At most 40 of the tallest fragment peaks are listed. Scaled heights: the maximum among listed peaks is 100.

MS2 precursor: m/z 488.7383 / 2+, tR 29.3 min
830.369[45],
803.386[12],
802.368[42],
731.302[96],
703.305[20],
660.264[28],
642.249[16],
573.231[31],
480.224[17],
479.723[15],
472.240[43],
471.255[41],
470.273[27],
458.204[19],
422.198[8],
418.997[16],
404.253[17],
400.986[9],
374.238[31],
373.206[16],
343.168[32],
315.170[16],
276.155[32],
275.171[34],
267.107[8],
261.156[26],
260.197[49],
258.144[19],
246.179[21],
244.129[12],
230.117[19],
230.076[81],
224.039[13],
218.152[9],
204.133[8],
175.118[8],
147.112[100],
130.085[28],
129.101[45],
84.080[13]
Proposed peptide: RGEDDSAVK [confident, 99%]
Mods: none | Error: -0.1 ppm | Matched intensity: 46%
Interpreted peaks:
* 84.080 = K-NH3 immonium
* 130.085 = y1-NH3
* 147.112 = y1
* 246.179 = y2
* 258.144 = int SAV
* 404.253 = y4
* 458.204 = b4
* 480.224 = parent-NH3++
* 573.231 = b5
* 642.249 = b6-H2O
* 660.264 = b6
* 703.305 = a7
* 731.302 = b7
* 802.368 = y8-H2O
* 830.369 = b8

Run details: Sample conditions: organism: Saccharomyces cerevisiae. Proteins were proteolysed with trypsin. The experiment used HCD for fragmentation.